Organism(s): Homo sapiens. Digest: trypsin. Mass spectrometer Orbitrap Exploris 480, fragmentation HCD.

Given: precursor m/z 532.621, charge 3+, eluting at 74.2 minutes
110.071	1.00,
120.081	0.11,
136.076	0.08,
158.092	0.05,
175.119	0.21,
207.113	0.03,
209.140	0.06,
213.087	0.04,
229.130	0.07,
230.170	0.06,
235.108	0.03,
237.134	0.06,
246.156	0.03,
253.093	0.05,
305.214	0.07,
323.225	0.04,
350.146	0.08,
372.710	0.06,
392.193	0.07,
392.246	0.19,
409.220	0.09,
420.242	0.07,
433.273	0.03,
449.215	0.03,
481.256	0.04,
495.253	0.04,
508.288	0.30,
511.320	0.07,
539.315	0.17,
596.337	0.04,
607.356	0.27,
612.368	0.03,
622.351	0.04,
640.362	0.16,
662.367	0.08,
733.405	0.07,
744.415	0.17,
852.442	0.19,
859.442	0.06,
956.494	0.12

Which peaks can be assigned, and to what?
{"175.119": "y1 +R", "246.156": "y2 +A", "409.220": "y3 +Y", "508.288": "y4 +V", "607.356": "y5 +V", "744.415": "y6 +H", "372.710": "y6(2+)", "859.442": "y7 +D", "956.494": "y8 +P", "392.246": "b1 +[TMTpro]-S", "539.315": "b2 +F", "640.362": "b3 +T", "852.442": "b5 +PD", "495.253": "b6(2+) +H", "158.092": "y1-NH3", "229.130": "y2-NH3", "392.193": "y3-NH3", "622.351": "b3-H2O", "511.320": "a2", "612.368": "a3", "207.113": "internal-YA-CO", "209.140": "internal-HV-CO", "213.087": "internal-PD", "235.108": "internal-YA", "237.134": "internal-HV", "253.093": "internal-DH", "350.146": "internal-PDH", "449.215": "internal-PDHV", "110.071": "H immonium", "120.081": "F immonium", "136.076": "Y immonium", "305.214": "whole tag"}

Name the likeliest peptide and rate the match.
[TMTpro]-SFTPDHVVYAR, firm, 99%

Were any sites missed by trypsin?
No, none.